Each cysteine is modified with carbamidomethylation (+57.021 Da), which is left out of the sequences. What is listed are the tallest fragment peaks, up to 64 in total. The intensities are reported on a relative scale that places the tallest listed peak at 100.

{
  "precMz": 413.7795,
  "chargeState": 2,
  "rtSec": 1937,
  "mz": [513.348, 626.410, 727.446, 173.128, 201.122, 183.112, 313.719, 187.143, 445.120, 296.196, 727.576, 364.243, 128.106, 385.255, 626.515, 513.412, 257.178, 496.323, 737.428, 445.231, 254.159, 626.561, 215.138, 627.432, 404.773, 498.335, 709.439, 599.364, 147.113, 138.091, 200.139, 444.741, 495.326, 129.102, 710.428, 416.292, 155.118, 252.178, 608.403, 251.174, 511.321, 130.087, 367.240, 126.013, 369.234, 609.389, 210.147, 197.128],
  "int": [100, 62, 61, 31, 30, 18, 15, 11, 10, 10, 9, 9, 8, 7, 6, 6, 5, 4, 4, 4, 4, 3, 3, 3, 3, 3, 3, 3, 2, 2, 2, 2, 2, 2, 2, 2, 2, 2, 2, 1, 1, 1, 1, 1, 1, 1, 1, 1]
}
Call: VTLPRLK, high
Mods: none
Intensity explained: 54%
Bond coverage: 5 of 6
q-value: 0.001
Protein match: Ferric uptake regulation protein (fur, P0A9B1)
Residues: 15-21
Protein's organism: Escherichia coli
Order not fixed by the main ion series: R5-L6
Explained peaks:
ion	m/z
y4	513.35
a2	173.13
b2	201.12
b2-H2O	183.11
y5++	313.72
int. TL-CO	187.14
b3-H2O	296.20
y6++	364.24
y4++	257.18
y4-NH3	496.32
int. PR	254.16
int. TL	215.14
p-H2O++	404.77
y1	147.11
y1-H2O	129.10
y3	416.29
y1-NH3	130.09
int. LPR	367.24
int. TL-H2O	197.13

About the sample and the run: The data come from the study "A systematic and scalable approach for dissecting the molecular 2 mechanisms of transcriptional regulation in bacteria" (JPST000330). The sample material stems from Escherichia coli. enzyme=trypsin. MS instrument: LTQ Orbitrap Elite | fragmentation: HCD.